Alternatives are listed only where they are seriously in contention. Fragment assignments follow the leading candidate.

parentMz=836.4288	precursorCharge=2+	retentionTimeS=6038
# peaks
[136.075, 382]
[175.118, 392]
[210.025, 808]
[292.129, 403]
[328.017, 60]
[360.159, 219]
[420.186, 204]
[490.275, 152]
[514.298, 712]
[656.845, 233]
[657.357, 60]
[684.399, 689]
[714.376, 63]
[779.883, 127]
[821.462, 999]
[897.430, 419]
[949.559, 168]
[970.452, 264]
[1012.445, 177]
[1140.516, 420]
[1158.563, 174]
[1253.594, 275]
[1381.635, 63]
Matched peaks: {"imm(Y)": 136.08, "y1": 175.12, "b3": 360.16, "y4": 514.30, "y11²⁺": 656.85, "y6": 684.40, "y12²⁺": 714.38, "y13²⁺": 779.88, "y7": 821.46, "y8": 949.56, "b8-H2O": 970.45, "b10": 1158.56}
Match: LMDYAEKHGIPIER
Probability correct: 99%
Calculated mass: 1670.8450 Da | Precursor error: -1.2 ppm | Explained intensity: 59% | Protein: Argininosuccinate synthase (argG, P59604) | Taxon: Pseudomonas putida
Looks chimeric with: YQQLQDGMSDFKGR (2+, m/z 836.89): b2 292.13, b3 420.19, y8 897.43, y9 1012.45, y10 1140.52, y11 1253.59

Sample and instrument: In terms of species, the sample is from Pseudomonas putida KT2440. Conditions of this sample: strain: PaW85 (KT2440 isogenic); material: whole cells; genotype: truA deletion; medium: M9 glucose + casamino acids; time: mid-log phase. Digestion enzyme: trypsin. The instrument in this experiment was LTQ Orbitrap XL.